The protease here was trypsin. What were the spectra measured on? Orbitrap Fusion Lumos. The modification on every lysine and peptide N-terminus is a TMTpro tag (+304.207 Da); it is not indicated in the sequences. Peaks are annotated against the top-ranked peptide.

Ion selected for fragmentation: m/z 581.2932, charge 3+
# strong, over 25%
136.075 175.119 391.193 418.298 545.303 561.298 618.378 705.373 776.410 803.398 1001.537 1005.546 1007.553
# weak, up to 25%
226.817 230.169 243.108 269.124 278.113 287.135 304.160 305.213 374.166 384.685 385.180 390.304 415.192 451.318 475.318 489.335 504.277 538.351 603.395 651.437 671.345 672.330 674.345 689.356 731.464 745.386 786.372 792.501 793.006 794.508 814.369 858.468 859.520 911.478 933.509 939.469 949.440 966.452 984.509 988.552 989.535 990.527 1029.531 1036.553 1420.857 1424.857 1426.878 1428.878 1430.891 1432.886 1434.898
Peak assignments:
705.373,b(4)
776.410,b(5)
136.075,Imm-Y
561.298,y(5)
418.298,b(1)
803.398,y(7)
175.119,y(1)
391.193,y(3)
689.356,y(6)
786.372,y(7)-NH3
390.304,a(1)
672.330,y(6)-NH3
504.277,y(4)
939.469,b(6)
475.318,b(2)
305.213,cleaved tag
304.160,y(2)
911.478,a(6)
949.440,y(8)-NH3
278.113,int YN
243.108,int NQ
374.166,y(3)-NH3
287.135,y(2)-NH3
671.345,y(6)-H2O
Interpretation: IGS(+27.99)DAYNQGLSER
ID confidence: highly likely
Modifications: formylation on S3; Elemental formula: C67[13C]7H117N19[15N]2O27; Calculated mass: 1740.8603 Da; Error: -1.5 ppm; Backbone bonds with an ion: 11 of 12; Neutral mass: 1740.858 Da; Order not fixed by the main ion series: S3-D4